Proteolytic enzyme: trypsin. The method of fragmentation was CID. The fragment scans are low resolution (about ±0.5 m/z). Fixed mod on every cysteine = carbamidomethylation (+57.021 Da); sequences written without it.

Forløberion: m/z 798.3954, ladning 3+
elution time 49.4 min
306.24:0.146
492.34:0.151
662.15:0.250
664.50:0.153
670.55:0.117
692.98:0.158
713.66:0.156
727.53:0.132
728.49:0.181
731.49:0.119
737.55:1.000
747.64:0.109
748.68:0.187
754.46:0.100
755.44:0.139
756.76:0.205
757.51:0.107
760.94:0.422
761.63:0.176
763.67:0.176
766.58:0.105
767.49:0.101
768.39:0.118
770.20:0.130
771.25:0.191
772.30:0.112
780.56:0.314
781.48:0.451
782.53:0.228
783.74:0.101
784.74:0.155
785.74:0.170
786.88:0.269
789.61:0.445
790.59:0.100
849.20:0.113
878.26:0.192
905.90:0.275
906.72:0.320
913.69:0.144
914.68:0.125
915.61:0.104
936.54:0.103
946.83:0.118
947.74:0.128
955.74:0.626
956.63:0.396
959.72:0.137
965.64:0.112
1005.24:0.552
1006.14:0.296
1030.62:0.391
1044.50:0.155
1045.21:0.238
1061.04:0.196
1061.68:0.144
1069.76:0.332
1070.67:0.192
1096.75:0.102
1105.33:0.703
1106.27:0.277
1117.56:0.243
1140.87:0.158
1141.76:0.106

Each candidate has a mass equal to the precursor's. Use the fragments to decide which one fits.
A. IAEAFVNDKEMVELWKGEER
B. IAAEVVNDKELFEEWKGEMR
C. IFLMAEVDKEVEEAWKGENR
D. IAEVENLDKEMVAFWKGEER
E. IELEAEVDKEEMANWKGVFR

IAAEVVNDKELFEEWKGEMR, listed as B. Match counts for b and y ions: 6 for A, 11 for B, 5 for C, 5 for D and 4 for E.

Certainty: 0.98
Marked peaks:
y18^2+ 1105.33
y15^2+ 955.74
y16^2+ 1005.24
y19^3+ 760.94
y17^2+ 1069.76
y14^2+ 905.90
y19^2+ 1140.87
b18^2+ 1044.50
y4 492.34
y2 306.24
y11^2+ 727.53
y16^3+ 670.55
y13^2+ 849.20